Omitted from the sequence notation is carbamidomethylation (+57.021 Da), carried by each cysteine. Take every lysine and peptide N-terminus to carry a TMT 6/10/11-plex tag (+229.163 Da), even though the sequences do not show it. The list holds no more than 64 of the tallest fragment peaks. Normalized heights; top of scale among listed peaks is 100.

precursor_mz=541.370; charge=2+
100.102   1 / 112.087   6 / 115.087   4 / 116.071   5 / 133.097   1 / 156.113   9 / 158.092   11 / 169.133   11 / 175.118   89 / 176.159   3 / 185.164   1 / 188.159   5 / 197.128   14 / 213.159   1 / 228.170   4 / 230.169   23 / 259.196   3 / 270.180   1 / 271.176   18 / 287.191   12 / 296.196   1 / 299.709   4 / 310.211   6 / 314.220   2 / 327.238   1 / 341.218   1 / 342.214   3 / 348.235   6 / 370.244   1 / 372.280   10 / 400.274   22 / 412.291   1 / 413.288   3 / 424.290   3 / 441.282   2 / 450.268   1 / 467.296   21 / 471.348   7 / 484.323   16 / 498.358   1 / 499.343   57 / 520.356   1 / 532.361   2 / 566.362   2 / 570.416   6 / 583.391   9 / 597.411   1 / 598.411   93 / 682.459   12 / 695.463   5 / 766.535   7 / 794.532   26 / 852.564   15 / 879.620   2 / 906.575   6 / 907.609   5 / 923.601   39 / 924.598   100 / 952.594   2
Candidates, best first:
1. GLVVPVLR (confidence 99%)
Calculated mass: 1080.7222 Da; Bond coverage: 7 of 7; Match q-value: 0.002
Fragment assignments:
ion	m/z
b4	598.411
y1	175.118
b3	499.343
b6	794.532
whole tag	230.169
b2	400.274
y4-NH3	467.296
y2-NH3	271.176
y4	484.323
internal VP	197.128
b1	287.191
y6	682.459
y1-NH3	158.092
internal VP-CO	169.133
a2	372.280
y5	583.391
a6	766.535
a3	471.348
a4	570.416
immonium R-NH3	112.087
internal PVL	310.211
b5	695.463
b7	907.609
a1	259.196
precursor-H2O++	532.361
y5-NH3	566.362
a7	879.620
internal VVP	296.196
y3-NH3	370.244
internal LV	213.159
internal LV-CO	185.164

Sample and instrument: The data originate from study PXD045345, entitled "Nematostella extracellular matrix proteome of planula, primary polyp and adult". The sample analysed here came from Nematostella vectensis. Enzymatic digestion was performed using trypsin. MS/MS acquired on Q Exactive.